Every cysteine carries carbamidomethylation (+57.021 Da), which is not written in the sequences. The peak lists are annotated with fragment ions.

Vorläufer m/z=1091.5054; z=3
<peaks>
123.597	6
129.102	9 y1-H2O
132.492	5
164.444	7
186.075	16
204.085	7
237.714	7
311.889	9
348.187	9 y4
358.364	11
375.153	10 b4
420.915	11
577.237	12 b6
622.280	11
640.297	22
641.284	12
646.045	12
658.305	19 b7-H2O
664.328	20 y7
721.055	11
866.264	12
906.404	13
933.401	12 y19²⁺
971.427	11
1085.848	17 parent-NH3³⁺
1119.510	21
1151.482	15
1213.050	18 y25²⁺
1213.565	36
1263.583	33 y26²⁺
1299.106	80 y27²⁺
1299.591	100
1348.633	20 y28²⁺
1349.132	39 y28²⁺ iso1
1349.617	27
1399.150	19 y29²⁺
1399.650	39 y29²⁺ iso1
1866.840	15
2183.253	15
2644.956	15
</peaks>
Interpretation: SADTTTVATSTATAKPNTTSSQNGAEDTTNSGGK (prob. 90%)
Theoretical neutral mass: 3271.4924 Da | Intensity explained: 45% | Backbone bonds with an ion: 9 of 33 | Organism: Homo sapiens | Order not fixed by the main ion series: S1-T4, S10-K15, P16-D27, T28-N30, S31-K34

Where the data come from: Derived from Homo sapiens. The digestion used trypsin. Fragmentation used: HCD.